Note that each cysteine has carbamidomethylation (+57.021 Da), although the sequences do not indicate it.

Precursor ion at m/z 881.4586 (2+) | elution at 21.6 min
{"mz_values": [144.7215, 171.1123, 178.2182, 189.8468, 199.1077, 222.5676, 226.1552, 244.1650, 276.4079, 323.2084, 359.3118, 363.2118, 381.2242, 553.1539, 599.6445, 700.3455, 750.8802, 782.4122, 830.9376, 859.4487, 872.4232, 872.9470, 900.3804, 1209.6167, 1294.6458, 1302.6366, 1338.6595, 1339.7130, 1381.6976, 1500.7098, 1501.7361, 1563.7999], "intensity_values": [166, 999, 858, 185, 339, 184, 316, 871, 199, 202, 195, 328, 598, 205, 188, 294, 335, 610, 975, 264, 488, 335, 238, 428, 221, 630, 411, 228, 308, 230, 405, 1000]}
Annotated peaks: 244.1650 -> y2, 381.2242 -> y3, 1209.6167 -> y10, 1338.6595 -> y11, 1563.7999 -> y13, 782.4122 -> y13++, 830.9376 -> y14++, 199.1077 -> b2, 1381.6976 -> b12, 226.1552 -> y2-H2O, 363.2118 -> y3-H2O, 1501.7361 -> b13-NH3, 750.8802 -> b13-H2O++, 171.1123 -> a2, 872.9470 -> precursor-NH3++, 323.2084 -> int PPK
Peptide: TPPKEEQSENLKHPK (prob. 0.90)
Formula: C76H124N22O26 | Monoisotopic mass: 1760.9057 Da | Intensity explained: 64% | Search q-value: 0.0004 | From protein: Protein odr-4 homolog (ODR4, Q5SWX8) | Location: 47-61 | Organism: Homo sapiens | Residues whose order the peaks leave open: P3-K4, E6-K12, P14-K15

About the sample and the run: The sample was sourced from Homo sapiens. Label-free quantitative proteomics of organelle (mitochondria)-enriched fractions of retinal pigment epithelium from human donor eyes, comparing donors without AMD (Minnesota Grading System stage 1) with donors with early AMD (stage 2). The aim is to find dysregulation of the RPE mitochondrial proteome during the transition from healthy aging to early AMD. Experimental condition: material: retinal pigment epithelium, organelle-enriched fraction; clinical group: early AMD (Minnesota Grading System stage 2). Protease used: trypsin. The data come from Orbitrap Fusion Lumos.